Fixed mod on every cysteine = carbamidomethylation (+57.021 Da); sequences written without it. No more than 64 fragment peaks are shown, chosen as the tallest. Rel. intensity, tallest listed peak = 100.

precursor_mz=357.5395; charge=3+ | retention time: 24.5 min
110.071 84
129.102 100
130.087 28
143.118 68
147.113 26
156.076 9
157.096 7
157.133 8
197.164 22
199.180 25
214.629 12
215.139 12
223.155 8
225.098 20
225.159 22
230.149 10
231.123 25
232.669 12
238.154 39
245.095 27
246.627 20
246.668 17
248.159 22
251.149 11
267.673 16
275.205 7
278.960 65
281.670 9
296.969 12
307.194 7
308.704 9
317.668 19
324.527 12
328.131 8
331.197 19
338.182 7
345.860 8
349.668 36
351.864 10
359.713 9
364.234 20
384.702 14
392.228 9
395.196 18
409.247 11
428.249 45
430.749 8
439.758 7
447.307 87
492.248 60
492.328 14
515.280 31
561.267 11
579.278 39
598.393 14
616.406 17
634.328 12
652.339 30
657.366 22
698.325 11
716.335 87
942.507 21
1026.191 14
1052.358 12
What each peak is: 147.113 y1 +K, 248.159 y2 +T, 395.196 y3 +M[Oxidation], 492.248 y4 +P, 246.627 y4 2+, 579.278 y5 +S, 716.335 y6 +H, 942.507 y8 +LL, 492.328 b4, 246.668 b4 2+, 129.102 y1-H2O, 130.087 y1-NH3, 230.149 y2-H2O, 331.197 y3-CH4SO, 428.249 y4-CH4SO, 214.629 y4-CH4SO 2+, 515.280 y5-CH4SO, 561.267 y5-H2O, 652.339 y6-CH4SO, 698.325 y6-H2O, 349.668 y6-H2O 2+, 225.159 b2-NH3, 238.154 b4-NH3 2+, 281.670 b5-NH3 2+, 351.864 precursor-NH3 3+, 338.182 internal LHS, 364.234 internal LLH, 110.071 Imm-H
Ranking:
1. KLLHSPM[Oxidation]TK, probability 99%
Precursor mass error: +1.2 ppm
Matched intensity: 57%
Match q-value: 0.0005
Taxon: Homo sapiens
Precursor neutral mass: 1069.597 Da
Stretches of unproven order: none

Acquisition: This one is from Homo sapiens. These peptides were analyzed without prior protease digestion. Measurements were performed with Orbitrap Fusion Lumos as the instrument.